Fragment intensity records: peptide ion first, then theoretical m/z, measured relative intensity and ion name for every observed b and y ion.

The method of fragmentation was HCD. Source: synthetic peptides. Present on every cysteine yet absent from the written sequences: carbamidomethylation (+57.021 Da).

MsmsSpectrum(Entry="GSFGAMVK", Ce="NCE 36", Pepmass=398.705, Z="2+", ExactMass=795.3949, productMz=[145.061,147.113,246.181,377.222,448.259,505.280,652.349], rel_int=[26,65,72,28,21,100,14], label=["b2","y1","y2","y3","y4","y5","y6"])

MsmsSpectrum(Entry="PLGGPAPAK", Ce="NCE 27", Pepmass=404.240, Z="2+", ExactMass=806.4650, productMz=[147.113,211.144,315.203,325.187,483.293,493.277,540.314,597.336,710.420], rel_int=[22,27,34,9,18,15,10,100,57], label=["y1","b2","y3","b4","y5","b6","y6","y7","y8"])

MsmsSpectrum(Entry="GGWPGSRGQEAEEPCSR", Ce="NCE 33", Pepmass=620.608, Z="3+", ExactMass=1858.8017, productMz=[115.050,175.119,260.121,262.151,301.130,422.182,519.234,648.277,659.794,703.310,731.821,777.320,780.347,848.357,873.387,883.417,977.399,1012.460,1162.479], rel_int=[1,1,4,1,5,1,20,5,1,2,16,6,100,3,1,1,1,1,1], label=["b2","y1","y4²⁺","y2","b3","y3","y4","y5","y11²⁺","y12²⁺","y13²⁺","y6","y14²⁺","y7","y15²⁺","b9","y8","b10","y10"])

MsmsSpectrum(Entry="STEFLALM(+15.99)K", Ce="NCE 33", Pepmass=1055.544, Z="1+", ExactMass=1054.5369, productMz=[147.113,189.087,294.148,318.130,407.232,465.198,478.269,578.282,591.353,649.319,762.403], rel_int=[16,12,72,71,53,100,49,54,17,81,12], label=["y1","b2","y2","b3","y3","b4","y4","b5","y5","b6","b7"])